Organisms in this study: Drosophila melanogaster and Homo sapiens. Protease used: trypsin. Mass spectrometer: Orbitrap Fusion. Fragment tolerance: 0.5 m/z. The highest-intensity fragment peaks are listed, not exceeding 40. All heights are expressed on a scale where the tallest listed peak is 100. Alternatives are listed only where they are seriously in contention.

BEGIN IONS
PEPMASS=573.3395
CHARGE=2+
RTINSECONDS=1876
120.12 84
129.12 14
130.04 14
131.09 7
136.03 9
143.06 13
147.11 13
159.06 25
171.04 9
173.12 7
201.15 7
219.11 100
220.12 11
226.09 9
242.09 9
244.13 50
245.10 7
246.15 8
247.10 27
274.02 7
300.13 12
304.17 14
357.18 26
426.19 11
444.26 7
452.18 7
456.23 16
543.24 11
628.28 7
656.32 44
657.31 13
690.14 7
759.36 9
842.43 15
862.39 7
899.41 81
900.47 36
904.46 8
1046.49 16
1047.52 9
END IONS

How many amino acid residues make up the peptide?
It has 10 residues.

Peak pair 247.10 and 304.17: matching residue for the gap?
Difference 57.07, in line with glycine (G) (residue mass 57.02).

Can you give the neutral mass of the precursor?
1144.664 Da, found by subtracting 1.00728 from the m/z and multiplying the difference by 2.

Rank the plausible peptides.
#1 VFGWSIVLPK 99%

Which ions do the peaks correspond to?
120.12 imm. F; 129.12 y1-H2O; 147.11 y1; 159.06 imm. W; 219.11 a2; 226.09 y2-H2O; 244.13 y2; 247.10 b2; 304.17 b3; 357.18 y3; 456.23 y4; 656.32 y6; 657.31 y6 M+1; 690.14 b6; 842.43 y7; 899.41 y8; 900.47 y8 M+1; 1046.49 y9; 1047.52 y9 M+1

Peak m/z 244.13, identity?
For m/z 244.13, the assignment is y2: the last 2 residues (PK), charge 1+.

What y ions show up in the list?
y1, y2, y3, y4, y6, y7, y8 and y9.

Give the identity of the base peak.
The signal at m/z 219.11 is annotated a2: the first 2 residues (VF), charge 1+, minus CO.

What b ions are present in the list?
b2, b3 and b6.